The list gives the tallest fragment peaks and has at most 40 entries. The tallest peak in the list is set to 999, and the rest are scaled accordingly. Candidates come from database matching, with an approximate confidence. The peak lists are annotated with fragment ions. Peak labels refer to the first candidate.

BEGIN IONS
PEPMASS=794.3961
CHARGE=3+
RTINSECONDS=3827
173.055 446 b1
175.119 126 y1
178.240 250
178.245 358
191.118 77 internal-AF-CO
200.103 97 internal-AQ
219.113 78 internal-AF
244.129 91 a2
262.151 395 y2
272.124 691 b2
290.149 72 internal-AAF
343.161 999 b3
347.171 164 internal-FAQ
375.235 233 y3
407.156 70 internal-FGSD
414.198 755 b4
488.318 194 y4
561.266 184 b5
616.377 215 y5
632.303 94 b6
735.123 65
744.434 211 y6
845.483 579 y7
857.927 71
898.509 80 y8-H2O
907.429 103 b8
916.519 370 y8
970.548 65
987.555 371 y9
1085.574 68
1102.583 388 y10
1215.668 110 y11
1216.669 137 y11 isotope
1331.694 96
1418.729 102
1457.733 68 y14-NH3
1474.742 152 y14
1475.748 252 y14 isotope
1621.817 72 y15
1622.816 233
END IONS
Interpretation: [+43.0058]-EVAAFAQFGSDLDAATQQLLSR
Match probability: 0.90
Mods: carbamylation on the N-terminus
Formula: C103H161N29O36
Intensity explained: 86%
Source protein: ATP synthase F(1) complex subunit alpha, mitochondrial (ATP5F1A, P25705)
Residues: 442-463
Organism: Homo sapiens
Observed mass: 2380.166 Da
Residues the ladder does not order: G9-D11

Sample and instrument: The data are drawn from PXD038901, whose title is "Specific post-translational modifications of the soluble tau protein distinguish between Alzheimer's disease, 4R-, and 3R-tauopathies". Species of origin: Homo sapiens. Experimental condition: material: post mortem brain cortex. Enzymatic digestion was performed using trypsin. Fragmentation by HCD; spectra measured on Orbitrap Fusion Lumos.